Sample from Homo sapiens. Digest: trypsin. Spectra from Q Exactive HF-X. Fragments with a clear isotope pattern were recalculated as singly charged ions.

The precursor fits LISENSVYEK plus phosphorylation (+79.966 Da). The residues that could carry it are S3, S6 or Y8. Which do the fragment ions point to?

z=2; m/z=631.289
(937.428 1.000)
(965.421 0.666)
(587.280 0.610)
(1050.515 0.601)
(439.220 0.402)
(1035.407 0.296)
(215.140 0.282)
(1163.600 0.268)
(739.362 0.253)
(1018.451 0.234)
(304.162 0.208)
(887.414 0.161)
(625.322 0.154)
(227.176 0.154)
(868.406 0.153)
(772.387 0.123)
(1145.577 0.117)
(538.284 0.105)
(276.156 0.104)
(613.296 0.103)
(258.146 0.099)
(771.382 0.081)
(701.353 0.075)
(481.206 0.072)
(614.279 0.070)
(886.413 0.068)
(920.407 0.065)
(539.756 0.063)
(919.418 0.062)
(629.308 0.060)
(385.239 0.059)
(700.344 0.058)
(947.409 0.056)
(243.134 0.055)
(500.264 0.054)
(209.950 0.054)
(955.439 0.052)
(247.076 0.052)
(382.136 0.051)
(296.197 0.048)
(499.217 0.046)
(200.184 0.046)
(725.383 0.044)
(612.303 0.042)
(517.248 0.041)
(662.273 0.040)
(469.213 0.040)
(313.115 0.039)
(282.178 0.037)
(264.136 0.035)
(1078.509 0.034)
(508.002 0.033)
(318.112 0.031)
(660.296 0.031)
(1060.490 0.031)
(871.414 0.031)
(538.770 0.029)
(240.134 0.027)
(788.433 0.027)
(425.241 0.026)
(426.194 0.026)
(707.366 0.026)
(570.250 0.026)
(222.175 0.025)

The modified site is S3, giving LIS[+79.9663]ENSVYEK. When tested against y5 at 625.322, y6 at 739.362 and y7 at 868.406, the placement at S3 holds and the placement at S6 does not. S3 fits y3 at 439.220, y5 at 625.322 and y6 at 739.362; the alternative, Y8, fails to.

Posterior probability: 0.99
Peak identities: 276.156 (y2 +EK), 439.220 (y3 +Y), 538.284 (y4 +V), 625.322 (y5 +S), 739.362 (y6 +N), 868.406 (y7 +E), 1035.407 (y8 +S[+79.9663]), 227.176 (b2 +LI), 258.146 (y2-H2O), 304.162 (y5-H2O^2), 426.194 (y7-NH3^2), 937.428 (y8-H3PO4), 469.213 (y8-H3PO4^2), 1050.515 (y9-H3PO4), 296.197 (b3-H3PO4), 425.241 (b4-H3PO4), 725.383 (b7-H3PO4)